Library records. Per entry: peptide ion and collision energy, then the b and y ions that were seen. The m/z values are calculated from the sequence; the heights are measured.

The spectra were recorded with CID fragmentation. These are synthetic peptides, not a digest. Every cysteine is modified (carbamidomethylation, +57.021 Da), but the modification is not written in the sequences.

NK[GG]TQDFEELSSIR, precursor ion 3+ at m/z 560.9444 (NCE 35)
175.1190	3	y1
288.2030	12	y2
351.1643	1	b5++
352.7005	4	y6++
357.1881	17	b2
375.2350	41	y3
417.2218	22	y7++
424.6985	8	b6++
458.2358	5	b3
462.2671	94	y4
489.2198	32	b7++
490.7560	6	y8++
548.2695	4	y9++
553.7411	3	b8++
575.3511	32	y5
586.2944	5	b4
610.2831	100	b9++
612.2988	5	y10++
653.7991	40	b10++
662.8226	23	y11++
697.3151	6	b11++
701.3213	6	b5
704.3937	25	y6
753.8572	2	b12++
783.8915	3	y12++
833.4363	9	y7
848.3897	8	b6
977.4323	6	b7
1106.4749	7	b8

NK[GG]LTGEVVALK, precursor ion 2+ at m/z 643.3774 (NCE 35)
260.1969	4	y2
331.2340	11	y3
357.1881	39	b2
358.2211	4	y7++
428.7298	1	b7++
430.3024	7	y4
470.2722	33	b3
478.2640	1	b8++
513.7825	2	b9++
529.3708	15	y5
570.3246	2	b10++
571.3198	12	b4
586.3559	48	y10++
628.3413	2	b5
658.4134	3	y6
715.4349	30	y7
757.3839	3	b6
816.4825	77	y8
856.4523	4	b7
929.5666	100	y9
955.5207	9	b8
1026.5579	7	b9
1139.6418	9	b10

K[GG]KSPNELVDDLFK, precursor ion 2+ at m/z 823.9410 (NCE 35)
294.1812	16	y2
368.6974	2	y6++
371.2401	42	b2
407.2653	24	y3
425.2395	1	y7++
456.2509	3	b7++
458.2722	16	b3
489.7608	2	y8++
505.7851	10	b8++
522.2922	61	y4
546.7822	1	y9++
555.3250	2	b4
563.2986	8	b9++
595.3086	5	y10++
620.8120	13	b10++
637.3192	41	y5
638.8246	6	y11++
669.3679	10	b5
677.3541	19	b11++
702.8721	22	y12++
736.3876	22	y6
750.8883	51	b12++
798.4105	16	b6
849.4716	28	y7
911.4945	18	b7
978.5142	9	y8
1010.5629	25	b8
1092.5571	5	y9
1125.5898	48	b9
1189.6100	100	y10
1240.6168	35	b10
1276.6420	99	y11
1353.7009	27	b11
1404.7369	2	y12
1500.7693	17	b12

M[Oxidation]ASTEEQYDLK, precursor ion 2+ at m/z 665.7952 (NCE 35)
219.0798	36	b2
260.1969	19	y2
306.1118	9	b3
375.2238	19	y3
407.1595	5	b4
536.2021	16	b5
538.2871	41	y4
556.7590	10	y9++
793.3033	14	b7
795.3883	52	y6
924.4309	45	y7
956.3666	12	b8
1025.4786	69	y8
1071.3936	28	b9
1112.5106	100	y9
1183.5477	7	y10
1184.4775	19	b10

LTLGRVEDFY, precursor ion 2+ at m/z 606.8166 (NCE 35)
182.0812	15	y1
215.1390	12	b2
329.1496	37	y2
385.2445	2	b4
442.7455	9	b8++
444.1765	12	y3
499.7507	56	y8++
516.2797	69	b9++
541.3456	16	b5
550.2745	10	y9++
573.2191	6	y4
640.4141	22	b6
672.2875	5	y5
769.4567	62	b7
828.3887	4	y6
884.4836	69	b8
885.4101	62	y7
998.4942	71	y8
1031.5520	100	b9
1099.5419	7	y9

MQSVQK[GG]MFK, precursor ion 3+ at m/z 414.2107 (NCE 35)
147.1128	10	y1
147.5943	1	y2++
213.1145	4	y3++
260.1064	25	b2
294.1812	36	y2
334.1834	12	y4++
347.1384	3	b3
398.2127	30	y5++
408.7053	34	b6++
425.2217	25	y3
446.2068	11	b4
447.7469	5	y6++
474.2255	5	b7++
491.2629	100	y7++
547.7597	26	b8++
555.2922	34	y8++
574.2654	8	b5
667.3596	24	y4
795.4182	4	y5

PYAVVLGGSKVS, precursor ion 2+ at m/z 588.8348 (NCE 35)
205.1183	3	y2
261.1234	4	b2
332.1605	7	b3
333.2133	2	y3
420.2453	1	y4
431.2289	10	b4
477.2667	8	y5
486.7793	24	b10++
530.2973	29	b5
534.2882	18	y6
536.3135	100	b11++
643.3813	24	b6
647.3723	12	y7
700.4028	4	b7
746.4407	11	y8
757.4243	3	b8
844.4564	5	b9
845.5091	7	y9
916.5462	8	y10
972.5513	40	b10
1071.6198	6	b11

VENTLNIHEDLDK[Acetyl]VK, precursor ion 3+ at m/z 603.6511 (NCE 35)
229.1183	11	b2
343.1612	2	b3
416.2867	2	y3
444.2089	1	b4
513.2667	3	y8++
531.3137	1	y4
557.2930	2	b5
569.8088	1	y9++
626.8303	10	y10++
683.3723	12	y11++
733.8961	10	y12++
782.3861	19	b13++
784.4199	2	b7
790.9175	100	y13++
855.4388	14	y14++